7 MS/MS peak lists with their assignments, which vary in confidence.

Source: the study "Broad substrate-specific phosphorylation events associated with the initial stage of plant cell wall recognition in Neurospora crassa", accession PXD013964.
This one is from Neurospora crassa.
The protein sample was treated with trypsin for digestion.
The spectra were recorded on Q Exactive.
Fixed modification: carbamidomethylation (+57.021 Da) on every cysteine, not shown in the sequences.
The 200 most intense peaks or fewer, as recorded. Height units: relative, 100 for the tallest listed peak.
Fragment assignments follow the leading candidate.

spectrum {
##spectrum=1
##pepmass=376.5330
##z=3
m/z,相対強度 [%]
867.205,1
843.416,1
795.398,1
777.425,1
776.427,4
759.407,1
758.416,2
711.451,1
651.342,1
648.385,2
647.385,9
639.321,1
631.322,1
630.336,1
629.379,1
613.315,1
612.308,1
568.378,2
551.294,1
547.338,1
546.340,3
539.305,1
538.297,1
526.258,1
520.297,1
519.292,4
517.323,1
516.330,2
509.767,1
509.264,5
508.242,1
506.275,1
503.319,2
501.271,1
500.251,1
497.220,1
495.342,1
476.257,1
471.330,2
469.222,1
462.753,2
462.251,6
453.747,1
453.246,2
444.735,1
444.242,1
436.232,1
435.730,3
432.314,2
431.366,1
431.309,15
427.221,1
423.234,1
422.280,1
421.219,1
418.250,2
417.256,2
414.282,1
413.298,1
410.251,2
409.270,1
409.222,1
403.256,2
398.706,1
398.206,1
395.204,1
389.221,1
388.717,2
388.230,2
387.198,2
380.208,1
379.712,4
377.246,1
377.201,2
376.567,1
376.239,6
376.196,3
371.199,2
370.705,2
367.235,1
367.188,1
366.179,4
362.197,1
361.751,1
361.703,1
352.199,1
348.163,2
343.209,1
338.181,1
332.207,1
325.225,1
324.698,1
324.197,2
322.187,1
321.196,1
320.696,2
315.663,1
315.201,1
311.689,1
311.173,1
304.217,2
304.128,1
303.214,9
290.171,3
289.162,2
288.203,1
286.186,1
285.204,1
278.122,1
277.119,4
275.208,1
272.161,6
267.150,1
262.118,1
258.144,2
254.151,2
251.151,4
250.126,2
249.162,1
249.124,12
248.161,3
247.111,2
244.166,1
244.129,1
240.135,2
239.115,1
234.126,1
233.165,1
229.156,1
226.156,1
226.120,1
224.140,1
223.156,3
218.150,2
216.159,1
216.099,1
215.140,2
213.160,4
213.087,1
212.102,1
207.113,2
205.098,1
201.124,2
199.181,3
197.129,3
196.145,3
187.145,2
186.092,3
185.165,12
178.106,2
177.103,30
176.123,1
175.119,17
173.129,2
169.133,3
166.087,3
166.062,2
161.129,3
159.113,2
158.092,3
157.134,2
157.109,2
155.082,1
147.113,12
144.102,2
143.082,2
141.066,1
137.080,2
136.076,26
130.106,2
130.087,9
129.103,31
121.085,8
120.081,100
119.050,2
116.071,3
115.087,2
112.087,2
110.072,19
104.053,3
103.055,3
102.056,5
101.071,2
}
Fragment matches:
- 102.056: Imm-E
- 112.087: Imm-R-NH3
- 120.081: Imm-F
- 121.085: Imm-F isotope
- 129.103: y1-H2O
- 130.087: y1-NH3
- 130.106: y1-H2O isotope
- 147.113: y1
- 177.103: a2
- 178.106: a2 isotope
- 205.098: b2
- 216.159: y3++
- 244.129: internal DK
- 249.124: internal FE-CO
- 250.126: internal FE-CO isotope
- 277.119: internal FE
- 278.122: internal FE isotope
- 285.204: y2-H2O
- 286.186: y2-NH3
- 303.214: y2
- 304.217: y2 isotope
- 324.197: y5++
- 324.698: y5++ isotope
- 379.712: y6-H2O++
- 380.208: y6-NH3++
- 388.717: y6++
- 389.221: y6++ isotope
- 413.298: y3-H2O
- 414.282: y3-NH3
- 431.309: y3
- 432.314: y3 isotope
- 453.246: y7-H2O++
- 453.747: y7-H2O++ isotope
- 462.251: y7++
- 462.753: y7++ isotope
- 546.340: y4
- 547.338: y4 isotope
- 629.379: y5-H2O
- 647.385: y5
- 648.385: y5 isotope
- 758.416: y6-H2O
- 759.407: y6-NH3
- 776.427: y6
- 777.425: y6 isotope
Candidate: GFFETDKRK - secure, 99%
Backbone bonds with an ion: 7 of 8
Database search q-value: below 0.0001
Protein match: Elongation factor 1-alpha (NCU04790, V5IKU8)
Position in protein: 369-377
Measured neutral mass: 1126.577 Da
Order not fixed by the main ion series: G1-F2

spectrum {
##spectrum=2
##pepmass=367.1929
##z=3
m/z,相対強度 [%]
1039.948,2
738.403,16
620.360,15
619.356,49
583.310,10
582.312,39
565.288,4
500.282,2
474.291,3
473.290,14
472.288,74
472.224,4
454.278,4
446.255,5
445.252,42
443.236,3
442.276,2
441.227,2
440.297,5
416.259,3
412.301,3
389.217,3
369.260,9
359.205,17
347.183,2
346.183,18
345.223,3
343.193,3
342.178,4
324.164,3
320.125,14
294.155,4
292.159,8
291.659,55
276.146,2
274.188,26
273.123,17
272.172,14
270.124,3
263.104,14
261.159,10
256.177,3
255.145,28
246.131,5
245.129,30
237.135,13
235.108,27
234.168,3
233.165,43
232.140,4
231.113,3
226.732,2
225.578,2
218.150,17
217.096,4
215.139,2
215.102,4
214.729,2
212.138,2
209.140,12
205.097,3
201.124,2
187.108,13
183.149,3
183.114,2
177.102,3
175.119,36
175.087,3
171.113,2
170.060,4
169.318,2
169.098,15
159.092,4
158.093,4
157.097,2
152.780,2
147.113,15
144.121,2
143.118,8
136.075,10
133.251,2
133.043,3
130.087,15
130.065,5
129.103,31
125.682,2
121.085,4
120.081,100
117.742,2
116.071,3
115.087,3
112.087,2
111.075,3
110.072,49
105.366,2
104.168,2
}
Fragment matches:
- 110.072: Imm-H
- 111.075: Imm-H isotope
- 112.087: Imm-R-NH3
- 120.081: Imm-F
- 121.085: Imm-F isotope
- 158.093: y1-NH3
- 175.119: y1
- 187.108: a2
- 215.102: b2
- 232.140: y2
- 291.659: y5++
- 292.159: y5++ isotope
- 294.155: internal GVH
- 320.125: internal DFG
- 346.183: y3
- 347.183: y3 isotope
- 441.227: internal FGVH
- 443.236: y8++
- 445.252: y4
- 446.255: y4 isotope
- 565.288: y5-NH3
- 582.312: y5
- 583.310: y5 isotope
- 738.403: y7
Candidate: VDFGVHVNGR - secure, 99%
Backbone bonds with an ion: 7 of 9
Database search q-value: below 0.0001
Protein match: Methionine aminopeptidase 2 (B7H23.090, Q7S7L7)
Position in protein: 209-218
Measured neutral mass: 1098.557 Da
Order not fixed by the main ion series: V1-D2, G4-V5

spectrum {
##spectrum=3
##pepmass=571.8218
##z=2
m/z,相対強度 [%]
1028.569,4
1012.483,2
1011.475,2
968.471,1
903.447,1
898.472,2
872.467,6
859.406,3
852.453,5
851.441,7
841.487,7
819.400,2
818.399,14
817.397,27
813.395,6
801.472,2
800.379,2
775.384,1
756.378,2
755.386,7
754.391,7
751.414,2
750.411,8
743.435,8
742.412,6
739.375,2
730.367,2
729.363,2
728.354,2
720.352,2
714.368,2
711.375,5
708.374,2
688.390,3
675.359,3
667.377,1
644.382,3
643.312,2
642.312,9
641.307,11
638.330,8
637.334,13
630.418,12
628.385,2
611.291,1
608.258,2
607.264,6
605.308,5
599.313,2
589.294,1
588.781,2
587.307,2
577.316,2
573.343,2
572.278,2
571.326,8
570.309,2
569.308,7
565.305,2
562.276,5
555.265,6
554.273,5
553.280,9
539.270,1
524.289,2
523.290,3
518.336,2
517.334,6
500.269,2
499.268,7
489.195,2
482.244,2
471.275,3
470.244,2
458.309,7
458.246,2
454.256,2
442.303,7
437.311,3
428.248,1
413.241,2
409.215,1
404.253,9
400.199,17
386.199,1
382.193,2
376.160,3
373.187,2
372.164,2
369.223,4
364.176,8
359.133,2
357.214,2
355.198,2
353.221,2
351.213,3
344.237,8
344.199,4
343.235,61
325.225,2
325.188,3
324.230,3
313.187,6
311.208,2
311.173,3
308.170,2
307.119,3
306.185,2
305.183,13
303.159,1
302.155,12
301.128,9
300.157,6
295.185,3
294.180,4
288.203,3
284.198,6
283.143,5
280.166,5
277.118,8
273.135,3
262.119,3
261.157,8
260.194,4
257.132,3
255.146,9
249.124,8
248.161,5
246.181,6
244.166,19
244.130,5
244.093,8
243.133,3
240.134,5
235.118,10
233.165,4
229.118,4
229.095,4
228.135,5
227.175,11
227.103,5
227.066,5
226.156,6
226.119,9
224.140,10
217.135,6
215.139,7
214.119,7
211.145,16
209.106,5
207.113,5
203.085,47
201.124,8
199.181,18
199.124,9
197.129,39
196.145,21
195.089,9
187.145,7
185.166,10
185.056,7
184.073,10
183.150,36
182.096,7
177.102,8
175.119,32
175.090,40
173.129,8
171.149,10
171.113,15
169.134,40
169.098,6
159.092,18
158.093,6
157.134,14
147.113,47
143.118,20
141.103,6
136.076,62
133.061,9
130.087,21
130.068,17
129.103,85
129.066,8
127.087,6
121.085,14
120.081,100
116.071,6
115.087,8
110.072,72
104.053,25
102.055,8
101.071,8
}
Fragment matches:
- 104.053: Imm-M
- 129.103: y1-H2O
- 130.087: y1-NH3
- 147.113: y1
- 159.092: Imm-W
- 175.090: a2
- 203.085: b2
- 246.181: y2
- 302.155: b3
- 303.159: b3 isotope
- 313.187: internal VVN
- 325.225: y3-H2O
- 343.235: y3
- 344.237: y3 isotope
- 400.199: internal VNW
- 442.303: y4
- 499.268: internal VVNW
- 500.269: internal VVNW isotope
- 628.385: y5
- 841.487: y7
Candidate: MAVVNWVPVK - secure, 99%
Backbone bonds with an ion: 7 of 9
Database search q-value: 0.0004
Protein match: Ubiquitin carboxyl-terminal hydrolase (NCU05777, Q7S5R6)
Position in protein: 534-543
Measured neutral mass: 1141.629 Da
Order not fixed by the main ion series: M1-A2, V4-N5

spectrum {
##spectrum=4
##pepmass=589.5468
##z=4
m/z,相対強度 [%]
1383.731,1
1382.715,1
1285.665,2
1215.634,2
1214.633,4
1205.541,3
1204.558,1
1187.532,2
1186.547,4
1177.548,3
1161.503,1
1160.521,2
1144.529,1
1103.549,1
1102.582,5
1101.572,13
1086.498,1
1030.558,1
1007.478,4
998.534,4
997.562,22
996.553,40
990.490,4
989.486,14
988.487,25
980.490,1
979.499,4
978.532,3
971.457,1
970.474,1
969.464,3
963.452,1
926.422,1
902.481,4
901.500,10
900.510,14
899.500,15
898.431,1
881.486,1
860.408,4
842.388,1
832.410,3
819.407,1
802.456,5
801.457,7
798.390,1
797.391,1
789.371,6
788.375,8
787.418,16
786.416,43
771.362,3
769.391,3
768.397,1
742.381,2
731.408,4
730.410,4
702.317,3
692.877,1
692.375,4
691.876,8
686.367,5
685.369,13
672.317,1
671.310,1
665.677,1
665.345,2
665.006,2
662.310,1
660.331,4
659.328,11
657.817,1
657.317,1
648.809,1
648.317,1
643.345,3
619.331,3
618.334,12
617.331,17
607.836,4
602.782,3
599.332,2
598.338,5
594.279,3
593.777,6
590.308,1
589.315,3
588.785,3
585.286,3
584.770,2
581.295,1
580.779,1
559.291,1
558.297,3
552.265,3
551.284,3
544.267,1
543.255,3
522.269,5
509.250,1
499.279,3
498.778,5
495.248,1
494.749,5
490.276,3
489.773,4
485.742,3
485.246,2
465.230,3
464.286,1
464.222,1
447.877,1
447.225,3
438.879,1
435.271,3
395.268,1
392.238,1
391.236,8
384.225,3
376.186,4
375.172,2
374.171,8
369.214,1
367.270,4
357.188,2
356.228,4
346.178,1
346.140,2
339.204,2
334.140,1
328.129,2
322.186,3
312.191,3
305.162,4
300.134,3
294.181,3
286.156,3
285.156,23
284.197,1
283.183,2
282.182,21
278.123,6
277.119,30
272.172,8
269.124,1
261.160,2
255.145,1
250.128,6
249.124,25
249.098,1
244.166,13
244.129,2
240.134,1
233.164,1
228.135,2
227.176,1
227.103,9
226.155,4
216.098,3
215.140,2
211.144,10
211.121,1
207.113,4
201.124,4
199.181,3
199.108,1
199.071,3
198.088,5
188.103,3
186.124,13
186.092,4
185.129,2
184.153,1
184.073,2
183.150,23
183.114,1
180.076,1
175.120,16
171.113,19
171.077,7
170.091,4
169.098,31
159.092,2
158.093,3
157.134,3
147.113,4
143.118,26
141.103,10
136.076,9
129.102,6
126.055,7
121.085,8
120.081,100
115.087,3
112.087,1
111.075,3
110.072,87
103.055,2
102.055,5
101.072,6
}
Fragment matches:
- 101.072: a1
- 102.055: Imm-E
- 110.072: Imm-H
- 111.075: Imm-H isotope
- 112.087: Imm-R-NH3
- 120.081: Imm-F
- 121.085: Imm-F isotope
- 136.076: Imm-Y
- 158.093: y1-NH3
- 175.120: y1
- 183.150: internal PL-CO
- 184.153: internal PL-CO isotope
- 188.103: a2
- 198.088: b2-H2O
- 199.071: b2-NH3
- 211.144: internal PL
- 215.140: internal LT
- 216.098: b2
- 233.164: internal LF-CO
- 261.160: internal LF
- 294.181: internal PLT-H2O
- 305.162: y2-NH3
- 312.191: internal PLT
- 322.186: y2
- 346.140: b3-NH3
- 357.188: internal AER
- 435.271: y3
- 465.230: b8-H2O++
- 489.773: y8-H2O++
- 490.276: y8-H2O++ isotope
- 498.778: y8++
- 499.279: y8++ isotope
- 552.265: b10-H2O++
- 558.297: y9-H2O++
- 585.286: parent-NH3++++
- 598.338: y4
- 602.782: b11-H2O++
- 665.006: y17+++
- 665.345: y17+++ isotope
- 665.677: y17+++ 2nd isotope
- 671.310: b12-H2O++
- 685.369: y5
- 686.367: y5 isotope
- 702.317: b6-NH3
- 768.397: y6-H2O
- 769.391: y13++
- 786.416: y6
- 787.418: y6 isotope
- 881.486: y7-H2O
- 899.500: y7
- 900.510: y7 isotope
- 978.532: y8-H2O
- 988.487: y17-NH3++
- 996.553: y8
- 997.562: y8 isotope
- 1204.558: b11-H2O
- 1205.541: b11-NH3
Candidate: QSFAERVESSTHPLTSYLFR - secure, 99%
Backbone bonds with an ion: 11 of 19
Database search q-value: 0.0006
Protein match: Orotidine 5'-phosphate decarboxylase (pyr-4, P05035)
Position in protein: 15-34
Measured neutral mass: 2354.158 Da
Order not fixed by the main ion series: Q1-S2, A4-V7, E8-H12

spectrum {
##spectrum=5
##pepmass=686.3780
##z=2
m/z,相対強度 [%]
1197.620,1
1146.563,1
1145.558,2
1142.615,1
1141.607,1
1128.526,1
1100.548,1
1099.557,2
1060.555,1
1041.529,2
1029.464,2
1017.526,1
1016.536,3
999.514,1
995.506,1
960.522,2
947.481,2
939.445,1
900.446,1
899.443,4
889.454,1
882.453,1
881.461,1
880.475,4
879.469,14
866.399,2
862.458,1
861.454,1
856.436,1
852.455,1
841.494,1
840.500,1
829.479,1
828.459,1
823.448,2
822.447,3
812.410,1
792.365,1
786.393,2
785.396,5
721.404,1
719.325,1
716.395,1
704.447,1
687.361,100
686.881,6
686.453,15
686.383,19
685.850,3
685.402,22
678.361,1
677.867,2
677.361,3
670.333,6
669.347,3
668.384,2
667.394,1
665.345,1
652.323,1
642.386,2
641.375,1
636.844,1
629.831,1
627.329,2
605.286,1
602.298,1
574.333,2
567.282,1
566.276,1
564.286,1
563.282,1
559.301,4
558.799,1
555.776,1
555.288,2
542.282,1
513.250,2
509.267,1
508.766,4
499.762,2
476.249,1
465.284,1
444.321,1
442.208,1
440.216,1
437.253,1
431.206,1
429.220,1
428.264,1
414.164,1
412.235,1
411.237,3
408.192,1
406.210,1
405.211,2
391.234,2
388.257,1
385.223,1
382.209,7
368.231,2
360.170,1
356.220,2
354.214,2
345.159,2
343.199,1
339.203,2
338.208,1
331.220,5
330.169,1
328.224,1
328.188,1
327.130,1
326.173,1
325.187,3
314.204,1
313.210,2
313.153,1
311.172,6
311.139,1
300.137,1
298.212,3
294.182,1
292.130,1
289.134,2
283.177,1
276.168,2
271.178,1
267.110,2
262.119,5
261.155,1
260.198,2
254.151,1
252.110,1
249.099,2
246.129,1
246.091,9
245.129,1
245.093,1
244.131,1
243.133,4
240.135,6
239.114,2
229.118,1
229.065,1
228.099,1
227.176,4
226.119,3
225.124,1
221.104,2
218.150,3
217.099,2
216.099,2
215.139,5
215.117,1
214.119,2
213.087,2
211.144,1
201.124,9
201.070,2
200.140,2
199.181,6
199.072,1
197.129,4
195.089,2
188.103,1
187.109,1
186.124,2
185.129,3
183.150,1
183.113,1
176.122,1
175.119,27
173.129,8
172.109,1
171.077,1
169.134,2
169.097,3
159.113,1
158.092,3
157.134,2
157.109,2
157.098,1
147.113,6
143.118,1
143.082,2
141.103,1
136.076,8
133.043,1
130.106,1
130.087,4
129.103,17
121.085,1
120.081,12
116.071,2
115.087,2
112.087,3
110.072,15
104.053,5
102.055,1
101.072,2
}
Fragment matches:
- 102.055: Imm-E
- 110.072: Imm-H
- 112.087: Imm-R-NH3
- 120.081: Imm-F
- 121.085: Imm-F isotope
- 157.109: y1-H2O
- 158.092: y1-NH3
- 175.119: y1
- 176.122: y1 isotope
- 199.181: a2
- 227.176: b2
- 326.173: b6++
- 328.224: a3
- 338.208: b3-H2O
- 356.220: b3
- 476.249: internal FTNL
- 499.762: y9-H2O++
- 508.766: y9++
- 509.267: y9++ isotope
- 555.288: b10-NH3++
- 574.333: y5
- 629.831: y11++
- 677.361: parent-H2O++
- 677.867: parent-H2O++ isotope
- 721.404: y6
- 822.447: y7
- 823.448: y7 isotope
- 861.454: y8-H2O
- 862.458: y8-H2O isotope
- 879.469: y8
- 880.475: y8 isotope
- 881.461: b8-H2O
- 995.506: b9-H2O
- 999.514: y9-NH3
- 1016.536: y9
- 1128.526: y10-NH3
- 1145.558: y10
- 1146.563: y10 isotope
- 1197.620: b11
Candidate: ILEHGTFTNLAR - probable, 90%
Backbone bonds with an ion: 8 of 11
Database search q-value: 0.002
Protein match: Transcription elongation factor spt-6 (spt-6, Q8NIV6)
Position in protein: 730-741
Measured neutral mass: 1370.741 Da
Order not fixed by the main ion series: T8-A11

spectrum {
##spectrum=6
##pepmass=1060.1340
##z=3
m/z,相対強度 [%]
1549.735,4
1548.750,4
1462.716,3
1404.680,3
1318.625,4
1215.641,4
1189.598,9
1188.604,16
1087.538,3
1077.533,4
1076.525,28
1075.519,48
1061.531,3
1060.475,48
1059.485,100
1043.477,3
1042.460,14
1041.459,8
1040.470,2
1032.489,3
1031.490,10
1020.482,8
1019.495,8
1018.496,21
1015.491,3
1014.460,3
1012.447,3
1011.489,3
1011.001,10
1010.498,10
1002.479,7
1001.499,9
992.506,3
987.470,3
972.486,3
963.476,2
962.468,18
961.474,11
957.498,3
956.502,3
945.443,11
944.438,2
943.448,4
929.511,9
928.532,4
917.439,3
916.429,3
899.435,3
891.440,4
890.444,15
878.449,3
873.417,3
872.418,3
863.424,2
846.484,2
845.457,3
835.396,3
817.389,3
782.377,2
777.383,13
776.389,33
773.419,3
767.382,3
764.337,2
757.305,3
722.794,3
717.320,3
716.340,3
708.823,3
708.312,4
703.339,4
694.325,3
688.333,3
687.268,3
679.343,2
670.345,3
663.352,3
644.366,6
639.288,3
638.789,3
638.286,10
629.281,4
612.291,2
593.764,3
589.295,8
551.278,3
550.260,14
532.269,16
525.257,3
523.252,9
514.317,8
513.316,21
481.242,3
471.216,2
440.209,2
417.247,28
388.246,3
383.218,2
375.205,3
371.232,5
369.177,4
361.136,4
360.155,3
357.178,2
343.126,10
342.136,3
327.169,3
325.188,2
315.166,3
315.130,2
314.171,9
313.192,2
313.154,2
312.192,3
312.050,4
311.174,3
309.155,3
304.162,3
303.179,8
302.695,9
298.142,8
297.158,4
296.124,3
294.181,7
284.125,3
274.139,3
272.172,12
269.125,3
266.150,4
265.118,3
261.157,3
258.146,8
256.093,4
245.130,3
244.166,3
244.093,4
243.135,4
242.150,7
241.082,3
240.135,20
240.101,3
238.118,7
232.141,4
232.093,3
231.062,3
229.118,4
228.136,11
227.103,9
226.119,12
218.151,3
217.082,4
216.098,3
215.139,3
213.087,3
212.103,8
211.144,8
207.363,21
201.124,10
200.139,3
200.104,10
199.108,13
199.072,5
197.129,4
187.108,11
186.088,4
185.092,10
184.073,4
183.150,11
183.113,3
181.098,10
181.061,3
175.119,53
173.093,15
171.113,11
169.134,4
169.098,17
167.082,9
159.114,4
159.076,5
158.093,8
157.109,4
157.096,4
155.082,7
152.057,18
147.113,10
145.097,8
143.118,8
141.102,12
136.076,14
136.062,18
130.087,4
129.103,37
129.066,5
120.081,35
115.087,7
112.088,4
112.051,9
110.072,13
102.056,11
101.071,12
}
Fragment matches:
- 102.056: a1
- 112.088: Imm-R-NH3
- 120.081: Imm-F
- 136.076: Imm-Y
- 157.109: y1-H2O
- 158.093: y1-NH3
- 175.119: y1
- 186.088: internal GGA
- 228.136: internal IGG
- 232.093: internal SGS
- 240.135: internal ASV-H2O
- 258.146: internal ASV
- 265.118: a2
- 274.139: internal SVS
- 304.162: y2
- 357.178: internal PSTA
- 360.155: internal PFD
- 361.136: internal SGSE
- 417.247: y3
- 481.242: y8++
- 532.269: y4
- 550.260: b4
- 638.286: b12-H3PO4++
- 638.789: b12-H3PO4++ isotope
- 639.288: b12-H3PO4++ 2nd isotope
- 679.343: y5
- 687.268: b12++
- 694.325: y13-NH3++
- 716.340: b6-H2O
- 717.320: b6-NH3
- 722.794: b13++
- 757.305: b14-H2O++
- 776.389: y6
- 817.389: b7-H2O
- 835.396: b7
- 872.418: y7-H2O
- 873.417: y7-H2O isotope
- 890.444: y7
- 891.440: y7 isotope
- 943.448: y8-H2O
- 944.438: y8-NH3
- 961.474: y8
- 987.470: y20-H2O++
- 1002.479: b9-H2O
- 1018.496: y9
- 1019.495: y9 isotope
- 1020.482: b9
- 1075.519: y10
- 1076.525: y10 isotope
- 1077.533: y10 2nd isotope
- 1188.604: y11
- 1189.598: y11 isotope
- 1404.680: y13
- 1548.750: y15
Candidate: EYTRPSTANS[Phospho]DAASVSGSEIGGANPFDLER - uncertain, 55%; else EYTRPS[Phospho]TANSDAASVSGSEIGGANPFDLER - outside chance, 20%; else EYTRPST[Phospho]ANSDAASVSGSEIGGANPFDLER - outside chance, 10%
Protein match: non-specific serine/threonine protein kinase (pod-6, V5IQR8)
Position in protein: 635-664
Measured neutral mass: 3177.380 Da

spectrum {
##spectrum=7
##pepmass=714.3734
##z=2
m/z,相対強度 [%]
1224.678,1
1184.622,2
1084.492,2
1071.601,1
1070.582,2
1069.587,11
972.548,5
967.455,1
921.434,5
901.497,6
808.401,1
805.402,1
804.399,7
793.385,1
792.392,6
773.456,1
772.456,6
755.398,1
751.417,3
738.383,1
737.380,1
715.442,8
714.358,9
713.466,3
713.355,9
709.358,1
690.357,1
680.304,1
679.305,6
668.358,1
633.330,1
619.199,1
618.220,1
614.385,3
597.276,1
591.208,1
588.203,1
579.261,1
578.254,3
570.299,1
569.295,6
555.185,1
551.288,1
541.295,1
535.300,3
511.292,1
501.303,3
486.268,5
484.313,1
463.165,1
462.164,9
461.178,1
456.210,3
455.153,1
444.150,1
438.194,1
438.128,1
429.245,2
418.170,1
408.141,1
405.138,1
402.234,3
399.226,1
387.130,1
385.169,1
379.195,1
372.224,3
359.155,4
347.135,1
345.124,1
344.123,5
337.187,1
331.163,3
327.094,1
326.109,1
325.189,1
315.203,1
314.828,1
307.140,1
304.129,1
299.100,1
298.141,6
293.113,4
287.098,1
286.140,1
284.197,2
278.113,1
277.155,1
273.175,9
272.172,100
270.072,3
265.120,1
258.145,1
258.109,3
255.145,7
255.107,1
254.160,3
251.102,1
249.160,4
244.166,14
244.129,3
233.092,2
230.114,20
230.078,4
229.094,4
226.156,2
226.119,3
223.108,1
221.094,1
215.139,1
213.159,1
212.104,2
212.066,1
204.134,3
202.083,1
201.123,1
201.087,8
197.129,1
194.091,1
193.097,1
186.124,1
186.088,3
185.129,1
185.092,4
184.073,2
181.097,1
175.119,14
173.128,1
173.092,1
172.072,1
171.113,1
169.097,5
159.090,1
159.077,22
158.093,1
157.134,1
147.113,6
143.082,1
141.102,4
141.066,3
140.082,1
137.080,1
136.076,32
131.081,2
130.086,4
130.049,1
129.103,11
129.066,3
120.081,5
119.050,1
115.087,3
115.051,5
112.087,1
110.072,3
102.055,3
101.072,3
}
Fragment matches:
- 102.055: Imm-E
- 129.103: y1-H2O
- 130.086: y1-NH3
- 131.081: a2
- 141.066: b2-H2O
- 147.113: y1
- 159.077: b2
- 212.104: b3-H2O
- 226.156: y2-H2O
- 230.114: b3
- 244.166: y2
- 258.109: internal GAE
- 258.145: internal VSA
- 284.197: internal ALV
- 298.141: internal AEP
- 315.203: y3
- 331.163: a4
- 359.155: b4
- 385.169: internal PAES
- 402.234: y4
- 438.194: b5-H2O
- 456.210: b5
- 501.303: y5
- 535.300: y11++
- 569.295: internal PAESAL
- 570.299: internal PAESAL isotope
- 614.385: y6
- 772.456: y8
- 773.456: y8 isotope
- 901.497: y9
- 972.548: y10
- 1069.587: y11
- 1070.582: y11 isotope
Candidate: TGAEPAESALVSAPK - secure, 99%
Backbone bonds with an ion: 12 of 14
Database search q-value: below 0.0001
Protein match: BTB domain-containing protein (NCU08847, V5INL1)
Position in protein: 542-556
Measured neutral mass: 1426.732 Da
Order not fixed by the main ion series: T1-G2, S8-A9